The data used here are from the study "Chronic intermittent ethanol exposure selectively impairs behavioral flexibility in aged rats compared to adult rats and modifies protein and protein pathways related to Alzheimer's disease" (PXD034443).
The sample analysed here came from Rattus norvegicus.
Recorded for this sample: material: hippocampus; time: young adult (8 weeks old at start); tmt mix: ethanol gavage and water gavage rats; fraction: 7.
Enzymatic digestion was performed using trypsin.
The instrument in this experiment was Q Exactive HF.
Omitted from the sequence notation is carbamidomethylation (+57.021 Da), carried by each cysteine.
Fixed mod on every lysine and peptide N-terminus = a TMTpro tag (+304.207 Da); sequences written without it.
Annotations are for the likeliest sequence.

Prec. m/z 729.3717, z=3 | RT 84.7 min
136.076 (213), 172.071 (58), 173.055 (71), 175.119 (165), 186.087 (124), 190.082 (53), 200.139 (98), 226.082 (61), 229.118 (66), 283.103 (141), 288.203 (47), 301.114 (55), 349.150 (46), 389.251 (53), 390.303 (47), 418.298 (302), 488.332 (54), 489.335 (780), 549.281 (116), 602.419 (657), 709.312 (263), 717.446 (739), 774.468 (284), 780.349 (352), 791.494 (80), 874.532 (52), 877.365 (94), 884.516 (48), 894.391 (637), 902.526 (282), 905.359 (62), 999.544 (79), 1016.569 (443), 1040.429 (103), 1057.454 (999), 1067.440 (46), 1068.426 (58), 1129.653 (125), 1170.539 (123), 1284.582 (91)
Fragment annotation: 175.12 y1 +R | 288.20 y2 +L | 389.25 y3 +T | 549.28 y4 +C | 709.31 y5 +C | 780.35 y6 +A | 894.39 y7 +N | 1057.45 y8 +Y | 1170.54 y9 +I | 1284.58 y10 +N | 418.30 b1 +L | 489.34 b2 +A | 602.42 b3 +L | 717.45 b4 +D | 774.47 b5 +G | 902.53 b6 +Q | 1016.57 b7 +N | 1129.65 b8 +I | 877.37 y7-NH3 | 1040.43 y8-NH3 | 884.52 b6-H2O | 999.54 b7-NH3 | 390.30 a1 | 874.53 a6 | 173.06 internal DG | 186.09 internal GQ | 229.12 internal LD | 301.11 internal DGQ | 349.15 internal YNA | 136.08 imm. Y
Leading candidate: LALDGQNIYNACCTLR - 99%
Modified residues: only the fixed ones
Error: -0.5 ppm
Intensity explained: 91%
Cleavages seen: 15 of 15
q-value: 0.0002
From protein: Polypyrimidine tract-binding protein 2 (Ptbp2, Q66H20)
Protein's organism: Rattus norvegicus
Measured neutral mass: 2185.093 Da